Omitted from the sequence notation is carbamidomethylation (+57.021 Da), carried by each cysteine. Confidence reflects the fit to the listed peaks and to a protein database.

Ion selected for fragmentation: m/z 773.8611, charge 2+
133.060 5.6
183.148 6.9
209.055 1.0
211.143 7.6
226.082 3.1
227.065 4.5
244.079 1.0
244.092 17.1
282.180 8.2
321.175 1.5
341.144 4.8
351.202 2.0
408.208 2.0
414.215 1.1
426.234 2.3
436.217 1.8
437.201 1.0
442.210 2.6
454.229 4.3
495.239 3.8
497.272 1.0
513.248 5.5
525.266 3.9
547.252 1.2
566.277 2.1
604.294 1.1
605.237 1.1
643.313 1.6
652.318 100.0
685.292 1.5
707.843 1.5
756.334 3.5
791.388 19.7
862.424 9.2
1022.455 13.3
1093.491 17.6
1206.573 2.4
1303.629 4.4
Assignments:
321.175,y3
408.208,y4
495.239,y5
566.277,y6
791.388,y8
862.424,y9
1022.455,y10
1093.491,y11
547.252,y11^2
1206.573,y12
1303.629,y13
652.318,y13^2
244.092,b2
341.144,b3
454.229,b4
525.266,b5
685.292,b6
756.334,b7
643.313,y13-H2O^2
226.082,b2-H2O
227.065,b2-NH3
436.217,b4-H2O
437.201,b4-NH3
426.234,a4
497.272,a5
183.148,int. PL-CO
211.143,int. PL
282.180,int. PLA
442.210,int. PLAC
513.248,int. PLACA
Rank 1: DQPLACAPQASSSSK
Certainty: high
Mods: only the fixed ones; Theoretical neutral mass: 1545.7093 Da; Mass error: -1.1 ppm; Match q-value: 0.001

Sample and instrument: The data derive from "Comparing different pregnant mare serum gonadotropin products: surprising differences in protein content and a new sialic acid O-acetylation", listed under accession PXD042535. The sample was sourced from Equus caballus. The protease here was trypsin. Note that the instrument was Q Exactive.